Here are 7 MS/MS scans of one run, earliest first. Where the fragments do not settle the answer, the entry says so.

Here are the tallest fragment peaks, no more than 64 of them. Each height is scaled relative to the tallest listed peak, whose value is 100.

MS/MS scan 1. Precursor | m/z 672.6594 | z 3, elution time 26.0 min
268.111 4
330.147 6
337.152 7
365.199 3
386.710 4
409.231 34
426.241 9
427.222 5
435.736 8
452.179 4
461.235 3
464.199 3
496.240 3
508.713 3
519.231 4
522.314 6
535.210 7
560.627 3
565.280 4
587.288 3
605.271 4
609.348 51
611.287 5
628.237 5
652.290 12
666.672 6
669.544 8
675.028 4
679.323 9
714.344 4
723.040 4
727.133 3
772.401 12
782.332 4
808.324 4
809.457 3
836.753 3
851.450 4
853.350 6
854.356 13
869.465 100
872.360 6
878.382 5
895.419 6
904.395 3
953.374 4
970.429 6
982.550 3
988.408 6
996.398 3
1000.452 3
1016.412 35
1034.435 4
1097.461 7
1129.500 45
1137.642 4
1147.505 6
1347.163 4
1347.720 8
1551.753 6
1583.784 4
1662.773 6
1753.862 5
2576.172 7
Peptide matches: unidentified
Neutral mass: 2014.956 Da

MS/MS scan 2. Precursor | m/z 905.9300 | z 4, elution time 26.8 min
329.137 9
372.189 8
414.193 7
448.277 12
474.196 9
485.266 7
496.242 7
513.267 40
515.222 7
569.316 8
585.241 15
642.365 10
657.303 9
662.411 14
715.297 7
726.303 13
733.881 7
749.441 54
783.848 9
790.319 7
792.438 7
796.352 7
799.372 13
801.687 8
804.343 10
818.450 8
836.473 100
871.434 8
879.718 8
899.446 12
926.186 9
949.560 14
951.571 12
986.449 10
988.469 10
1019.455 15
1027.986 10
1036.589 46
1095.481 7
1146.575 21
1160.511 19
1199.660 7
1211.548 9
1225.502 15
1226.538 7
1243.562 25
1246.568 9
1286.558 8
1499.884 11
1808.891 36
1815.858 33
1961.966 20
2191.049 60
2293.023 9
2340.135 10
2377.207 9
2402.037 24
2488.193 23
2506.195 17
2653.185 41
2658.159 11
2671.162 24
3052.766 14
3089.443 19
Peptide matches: {"VDNALQSGNSQESVTEQDSKDSTYSLSSTLTLSK via the M+1 peak": 0.75, "something else": 0.25}
Neutral mass: 3619.691 Da (M+1 peak)
Matched peaks: 836.473 is y8 | 2191.049 is y20 | 749.441 is y7 | 1036.589 is y10 | 2653.185 is b25-H2O | 513.267 is b5 | 1815.858 is y17-NH3 | 1243.562 is b12 | 2671.162 is b25 | 2488.193 is y23-H2O | 1160.511 is b22^2+ | 3089.443 is y29-H2O | 2506.195 is y23 | 949.560 is y9 | 662.411 is y6 | 448.277 is y4 | 986.449 is b10 | 2377.207 is y22 | 818.450 is y8-H2O | 496.242 is b5-NH3 | 1226.538 is b12-NH3 | 1199.660 is y11

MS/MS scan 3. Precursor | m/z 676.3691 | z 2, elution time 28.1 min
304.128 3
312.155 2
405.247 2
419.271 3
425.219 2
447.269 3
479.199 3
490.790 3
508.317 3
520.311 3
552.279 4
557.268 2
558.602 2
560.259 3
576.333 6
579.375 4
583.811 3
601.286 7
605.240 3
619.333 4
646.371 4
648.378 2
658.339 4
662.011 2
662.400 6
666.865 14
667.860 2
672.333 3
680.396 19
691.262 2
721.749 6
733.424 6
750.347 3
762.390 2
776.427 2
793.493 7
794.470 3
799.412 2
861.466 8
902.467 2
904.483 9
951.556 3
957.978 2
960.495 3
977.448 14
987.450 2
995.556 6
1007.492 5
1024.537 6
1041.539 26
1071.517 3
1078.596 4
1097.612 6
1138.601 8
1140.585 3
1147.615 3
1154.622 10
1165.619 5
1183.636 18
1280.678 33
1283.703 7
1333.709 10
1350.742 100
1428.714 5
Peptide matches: {"APSTW(ox)LTAYVVK": 0.75, "something else": 0.25}
Neutral mass: 1350.724 Da
Matched peaks: 1280.678 is y11 | 680.396 is y6 | 1183.636 is y10 | 793.493 is y7 | 995.556 is y8 | 662.400 is y6-H2O | 1165.619 is y10-H2O | 1007.492 is b9 | 1078.596 is y9-H2O | 672.333 is b6 | 583.811 is y10-NH3^2+ | 508.317 is y4 | 667.860 is p-NH3^2+

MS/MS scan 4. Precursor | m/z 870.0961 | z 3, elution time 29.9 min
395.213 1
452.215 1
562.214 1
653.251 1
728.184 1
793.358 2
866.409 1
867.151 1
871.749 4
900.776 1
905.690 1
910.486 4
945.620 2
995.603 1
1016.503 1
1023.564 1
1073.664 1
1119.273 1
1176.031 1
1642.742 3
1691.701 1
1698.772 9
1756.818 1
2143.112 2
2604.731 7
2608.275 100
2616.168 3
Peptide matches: {"FFTREPQDTYHYLPFSLPH(cam)R": 0.35, "something else": 0.65}
Neutral mass: 2607.266 Da
Matched peaks: 2608.275 is p | 1698.772 is b13 | 910.486 is y7 | 793.358 is b12^2+ | 1023.564 is y8

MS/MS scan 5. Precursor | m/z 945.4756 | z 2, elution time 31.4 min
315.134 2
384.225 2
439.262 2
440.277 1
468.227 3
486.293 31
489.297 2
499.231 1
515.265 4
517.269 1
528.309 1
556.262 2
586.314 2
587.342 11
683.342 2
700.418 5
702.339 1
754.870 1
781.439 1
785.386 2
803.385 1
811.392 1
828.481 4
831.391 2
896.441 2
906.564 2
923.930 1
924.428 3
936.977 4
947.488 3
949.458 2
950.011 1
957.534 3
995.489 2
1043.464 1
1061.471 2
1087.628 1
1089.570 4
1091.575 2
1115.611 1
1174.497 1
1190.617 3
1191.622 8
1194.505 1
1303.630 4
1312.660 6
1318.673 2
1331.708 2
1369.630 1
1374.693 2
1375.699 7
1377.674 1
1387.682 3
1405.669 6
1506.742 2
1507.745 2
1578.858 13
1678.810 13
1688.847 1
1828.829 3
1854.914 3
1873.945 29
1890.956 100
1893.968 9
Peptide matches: {"VIGNMGQTMEQ(deam)LTPELK": 0.60, "VIGNMGQTMEQLTPELK via the M+1 peak": 0.15, "VIGNMGQ(deam)TMEQLTPELK": 0.05, "something else": 0.20}
Neutral mass: 1888.937 Da
Matched peaks, assuming the first: 486.293 is y4 | 587.342 is y5 | 1375.699 is y12 | 700.418 is y6 | 1089.570 is y9 | 515.265 is b5 | 1190.617 is y10 | 384.225 is b4 | 1318.673 is y11 | 1507.745 is y13 isotope | 1061.471 is b10 | 1506.742 is y13 | 1043.464 is b10-H2O

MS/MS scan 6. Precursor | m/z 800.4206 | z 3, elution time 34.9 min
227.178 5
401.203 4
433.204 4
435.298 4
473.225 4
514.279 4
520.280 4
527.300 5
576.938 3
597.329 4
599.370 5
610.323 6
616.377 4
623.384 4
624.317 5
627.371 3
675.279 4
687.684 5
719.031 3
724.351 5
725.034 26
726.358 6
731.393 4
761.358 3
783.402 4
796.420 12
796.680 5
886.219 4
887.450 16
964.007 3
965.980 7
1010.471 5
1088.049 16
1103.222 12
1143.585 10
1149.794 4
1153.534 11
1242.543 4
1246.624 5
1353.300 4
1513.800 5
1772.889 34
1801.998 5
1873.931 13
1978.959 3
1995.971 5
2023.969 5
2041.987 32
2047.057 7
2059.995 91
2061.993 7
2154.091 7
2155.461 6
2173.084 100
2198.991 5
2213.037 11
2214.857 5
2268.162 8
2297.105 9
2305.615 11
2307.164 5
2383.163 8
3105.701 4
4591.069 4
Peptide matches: {"ILLQ(deam)GTPVAQMTEDAVDAERLK": 0.90}
Modifications: deamidation on Q4
Explained intensity: 53%
Bonds covered: 8 of 21
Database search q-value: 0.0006
Neutral mass: 2398.240 Da
Matched peaks: 2173.084 is y20 | 2059.995 is y19 | 1772.889 is y16 | 2041.987 is y19-H2O | 725.034 is y20^3+ | 1873.931 is y17 | 1143.585 is y21^2+ | 2268.162 is y21-H2O | 965.980 is y18^2+ | 1246.624 is y11 | 227.178 is b2 | 401.203 is internal LQ(deam)GT | 616.377 is y5 | 627.371 is b6

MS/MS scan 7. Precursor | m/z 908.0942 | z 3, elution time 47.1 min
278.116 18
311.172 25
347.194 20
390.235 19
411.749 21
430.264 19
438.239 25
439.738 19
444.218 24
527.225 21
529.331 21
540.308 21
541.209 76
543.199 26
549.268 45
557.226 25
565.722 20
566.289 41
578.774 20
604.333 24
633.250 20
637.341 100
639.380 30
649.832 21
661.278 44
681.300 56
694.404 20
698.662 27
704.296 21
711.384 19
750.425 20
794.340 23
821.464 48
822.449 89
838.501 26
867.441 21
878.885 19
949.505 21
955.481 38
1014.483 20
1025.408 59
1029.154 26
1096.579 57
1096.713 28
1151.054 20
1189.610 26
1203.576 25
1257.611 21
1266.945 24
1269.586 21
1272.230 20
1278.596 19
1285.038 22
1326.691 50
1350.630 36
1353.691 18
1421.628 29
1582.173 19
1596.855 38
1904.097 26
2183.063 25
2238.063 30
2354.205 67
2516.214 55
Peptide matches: {"(carb)-YYGGGYGSTQATFMVFQALAQYQK": 0.40, "something else": 0.60}
Neutral mass: 2721.261 Da
Matched peaks: 637.341 is y5 | 541.209 is b5 | 1096.579 is y9 | 2516.214 is y23 | 1326.691 is y11 | 821.464 is y7 | 549.268 is y4-NH3 | 566.289 is y4 | 438.239 is y3 | 949.505 is y8 | 750.425 is y6 | 278.116 is internal YGG

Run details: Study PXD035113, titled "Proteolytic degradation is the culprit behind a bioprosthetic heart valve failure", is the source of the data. organism=Homo sapiens. Digestion enzyme: trypsin. Mass spectrometer: maXis.